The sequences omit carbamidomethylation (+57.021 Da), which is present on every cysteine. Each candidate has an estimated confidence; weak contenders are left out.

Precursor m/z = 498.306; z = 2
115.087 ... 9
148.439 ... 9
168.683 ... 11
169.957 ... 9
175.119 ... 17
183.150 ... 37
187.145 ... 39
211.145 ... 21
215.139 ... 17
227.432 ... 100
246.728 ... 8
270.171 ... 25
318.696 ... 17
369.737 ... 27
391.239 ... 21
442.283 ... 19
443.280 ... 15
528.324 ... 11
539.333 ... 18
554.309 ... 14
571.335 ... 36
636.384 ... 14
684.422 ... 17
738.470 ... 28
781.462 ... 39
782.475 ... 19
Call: ITPIQK[Carbamyl]PR
Est. probability: 90%
PTMs: carbamylation on K6
Formula: C44H78N14O12
Calculated monoisotopic mass: 994.5924 Da
Backbone bonds with an ion: 5 of 7
Organism: Homo sapiens
Observed mass: 994.597 Da
Order not fixed by the main ion series: I1-T2, K6-P7
Assignments:
mz,ion
175.119,y1
443.280,y3
571.335,y4
684.422,y5
781.462,y6
391.239,y6(2+)
215.139,b2
554.309,y4-NH3
187.145,a2

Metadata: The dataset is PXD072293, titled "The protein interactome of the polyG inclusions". The biological source of the sample is Homo sapiens. The sample: strain: HEK293T; material: cells; genotype: nuclear polyG-EGFP overexpression; treatment: transfection with polyG-EGFP plasmid; time: 48 hours post transfection; extract: purified sarcosyl-insoluble inclusion fraction. Cleaved with trypsin. The instrument was timsTOF Pro, and the fragmentation method was HCD.